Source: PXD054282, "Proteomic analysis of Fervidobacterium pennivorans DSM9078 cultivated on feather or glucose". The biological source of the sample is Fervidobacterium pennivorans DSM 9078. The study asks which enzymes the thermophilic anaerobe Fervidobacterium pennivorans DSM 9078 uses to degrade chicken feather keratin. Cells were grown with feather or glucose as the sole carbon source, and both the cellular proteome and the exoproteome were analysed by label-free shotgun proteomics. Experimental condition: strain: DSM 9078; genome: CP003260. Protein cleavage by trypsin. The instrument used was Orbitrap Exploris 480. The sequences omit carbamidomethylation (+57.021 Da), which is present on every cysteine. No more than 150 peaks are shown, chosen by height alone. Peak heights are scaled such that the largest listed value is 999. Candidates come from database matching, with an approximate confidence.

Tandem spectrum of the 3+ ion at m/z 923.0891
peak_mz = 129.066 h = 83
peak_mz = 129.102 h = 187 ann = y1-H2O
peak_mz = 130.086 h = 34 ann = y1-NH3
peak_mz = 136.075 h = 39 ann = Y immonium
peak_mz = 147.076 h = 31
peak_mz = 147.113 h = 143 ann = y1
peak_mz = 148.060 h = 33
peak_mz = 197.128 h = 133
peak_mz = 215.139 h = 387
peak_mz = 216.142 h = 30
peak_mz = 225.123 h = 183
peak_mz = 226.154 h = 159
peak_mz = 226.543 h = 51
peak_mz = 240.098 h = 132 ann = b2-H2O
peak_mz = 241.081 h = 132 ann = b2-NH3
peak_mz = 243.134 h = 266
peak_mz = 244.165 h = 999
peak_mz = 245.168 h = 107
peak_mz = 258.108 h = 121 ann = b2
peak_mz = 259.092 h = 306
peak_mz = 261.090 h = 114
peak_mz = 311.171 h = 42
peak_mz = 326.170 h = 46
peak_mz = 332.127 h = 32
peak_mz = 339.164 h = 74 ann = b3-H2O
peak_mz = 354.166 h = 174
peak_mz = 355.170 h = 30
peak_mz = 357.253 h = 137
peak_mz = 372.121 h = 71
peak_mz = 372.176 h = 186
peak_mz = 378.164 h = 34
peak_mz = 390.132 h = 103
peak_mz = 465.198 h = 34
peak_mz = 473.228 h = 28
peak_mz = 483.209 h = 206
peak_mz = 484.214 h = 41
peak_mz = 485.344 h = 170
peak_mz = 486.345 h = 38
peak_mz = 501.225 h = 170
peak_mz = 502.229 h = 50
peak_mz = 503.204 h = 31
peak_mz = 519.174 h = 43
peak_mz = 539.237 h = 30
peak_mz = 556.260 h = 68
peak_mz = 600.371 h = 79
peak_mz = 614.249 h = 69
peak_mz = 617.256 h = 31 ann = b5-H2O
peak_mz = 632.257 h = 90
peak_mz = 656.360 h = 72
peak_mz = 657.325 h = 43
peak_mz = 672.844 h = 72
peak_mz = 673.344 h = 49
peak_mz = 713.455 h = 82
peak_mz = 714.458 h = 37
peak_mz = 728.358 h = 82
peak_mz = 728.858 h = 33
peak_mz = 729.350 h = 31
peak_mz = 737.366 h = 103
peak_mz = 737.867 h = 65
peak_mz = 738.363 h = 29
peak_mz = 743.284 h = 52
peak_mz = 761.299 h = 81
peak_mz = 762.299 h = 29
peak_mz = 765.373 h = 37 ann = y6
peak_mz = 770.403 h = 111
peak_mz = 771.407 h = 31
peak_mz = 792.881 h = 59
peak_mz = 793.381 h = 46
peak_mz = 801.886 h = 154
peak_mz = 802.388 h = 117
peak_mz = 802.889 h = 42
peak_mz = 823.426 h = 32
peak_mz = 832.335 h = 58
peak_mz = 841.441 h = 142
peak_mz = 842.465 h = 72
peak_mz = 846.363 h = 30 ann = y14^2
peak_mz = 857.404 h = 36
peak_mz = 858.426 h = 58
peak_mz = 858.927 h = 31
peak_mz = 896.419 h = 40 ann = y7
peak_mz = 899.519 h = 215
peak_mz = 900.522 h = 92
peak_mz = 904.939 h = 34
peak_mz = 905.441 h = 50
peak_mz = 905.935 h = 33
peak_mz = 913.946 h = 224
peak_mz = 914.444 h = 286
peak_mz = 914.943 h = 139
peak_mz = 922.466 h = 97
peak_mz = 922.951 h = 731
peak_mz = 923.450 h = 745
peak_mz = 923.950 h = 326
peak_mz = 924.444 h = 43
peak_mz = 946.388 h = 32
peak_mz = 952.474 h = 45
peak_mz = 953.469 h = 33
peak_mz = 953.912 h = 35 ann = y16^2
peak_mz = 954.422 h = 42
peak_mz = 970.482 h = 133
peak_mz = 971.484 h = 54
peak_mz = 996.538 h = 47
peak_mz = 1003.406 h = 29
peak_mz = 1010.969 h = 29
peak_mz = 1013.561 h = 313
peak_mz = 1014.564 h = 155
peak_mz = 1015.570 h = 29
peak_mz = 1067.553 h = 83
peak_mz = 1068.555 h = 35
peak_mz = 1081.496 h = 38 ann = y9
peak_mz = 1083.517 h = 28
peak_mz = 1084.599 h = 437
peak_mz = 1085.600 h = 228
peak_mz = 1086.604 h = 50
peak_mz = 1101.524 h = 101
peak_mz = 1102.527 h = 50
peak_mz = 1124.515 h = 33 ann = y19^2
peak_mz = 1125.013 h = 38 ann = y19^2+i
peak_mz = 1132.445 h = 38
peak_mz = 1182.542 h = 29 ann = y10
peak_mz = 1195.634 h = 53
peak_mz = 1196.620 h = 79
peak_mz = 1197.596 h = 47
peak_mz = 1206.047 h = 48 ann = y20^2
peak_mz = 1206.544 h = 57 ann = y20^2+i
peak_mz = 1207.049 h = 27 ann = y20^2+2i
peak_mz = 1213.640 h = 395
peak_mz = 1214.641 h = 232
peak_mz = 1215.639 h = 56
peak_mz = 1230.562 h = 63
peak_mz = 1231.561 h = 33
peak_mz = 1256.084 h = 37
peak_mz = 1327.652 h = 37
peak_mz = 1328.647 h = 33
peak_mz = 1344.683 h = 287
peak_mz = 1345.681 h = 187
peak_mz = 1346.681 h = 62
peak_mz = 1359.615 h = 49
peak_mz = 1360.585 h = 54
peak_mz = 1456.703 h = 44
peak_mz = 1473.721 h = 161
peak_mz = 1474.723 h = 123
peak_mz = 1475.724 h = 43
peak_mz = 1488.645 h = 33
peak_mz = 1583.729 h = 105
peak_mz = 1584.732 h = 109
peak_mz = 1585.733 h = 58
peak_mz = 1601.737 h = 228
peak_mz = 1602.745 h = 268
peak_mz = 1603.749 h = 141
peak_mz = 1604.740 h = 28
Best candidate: EQVYDLLSQHENETGQMFDEQVK (prob. 0.90)
Formula: C118H179N31O44S | Mass error: +0.4 ppm | Share of listed intensity explained: 8% | Bond coverage: 10 of 22 | Source protein: ATP-binding protein (Ferpe_1580, H9UDQ1) | Residues: 197-219 | Precursor neutral mass: 2766.245 Da | Residues the ladder does not order: E1-Q2, D5-L7, S8-Q9, H10-E13, G15-Q16, F18-V22